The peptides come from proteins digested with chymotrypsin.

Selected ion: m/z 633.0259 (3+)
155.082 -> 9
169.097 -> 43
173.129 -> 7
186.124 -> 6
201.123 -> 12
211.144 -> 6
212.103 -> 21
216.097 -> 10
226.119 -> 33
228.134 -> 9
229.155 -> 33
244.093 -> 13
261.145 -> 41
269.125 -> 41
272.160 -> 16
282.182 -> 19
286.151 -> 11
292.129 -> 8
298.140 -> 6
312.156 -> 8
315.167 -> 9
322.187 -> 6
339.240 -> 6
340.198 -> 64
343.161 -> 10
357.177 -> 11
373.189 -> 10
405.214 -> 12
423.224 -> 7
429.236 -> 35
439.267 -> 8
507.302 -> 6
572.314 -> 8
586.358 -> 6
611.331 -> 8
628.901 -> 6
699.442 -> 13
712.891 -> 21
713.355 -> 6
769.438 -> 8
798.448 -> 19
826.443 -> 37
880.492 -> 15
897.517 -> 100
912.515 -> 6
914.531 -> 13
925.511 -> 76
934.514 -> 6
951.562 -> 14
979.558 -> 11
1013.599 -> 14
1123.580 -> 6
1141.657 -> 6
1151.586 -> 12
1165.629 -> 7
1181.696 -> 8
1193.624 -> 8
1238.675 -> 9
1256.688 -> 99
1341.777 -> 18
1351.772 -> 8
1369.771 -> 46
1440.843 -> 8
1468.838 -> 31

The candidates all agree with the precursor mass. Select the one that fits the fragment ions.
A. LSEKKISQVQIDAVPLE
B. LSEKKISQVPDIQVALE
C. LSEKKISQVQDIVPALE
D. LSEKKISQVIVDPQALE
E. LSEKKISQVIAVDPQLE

C, namely LSEKKISQVQDIVPALE. Matched b and y ions by option: 9 for A, 7 for B, 12 for C, 7 for D and 7 for E.

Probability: 0.99
Annotated peaks: 173.129 a2; 201.123 b2; 261.145 y2; 282.182 internal-PAL; 312.156 b3-H2O; 315.167 internal-SQV; 343.161 internal-VQD; 357.177 internal-QDI; 429.236 y4; 507.302 b9++; 586.358 b5; 699.442 b6; 914.531 b8; 1013.599 b9; 1141.657 b10; 1238.675 b11-H2O; 1256.688 b11; 1341.777 a12; 1369.771 b12; 1440.843 a13; 1468.838 b13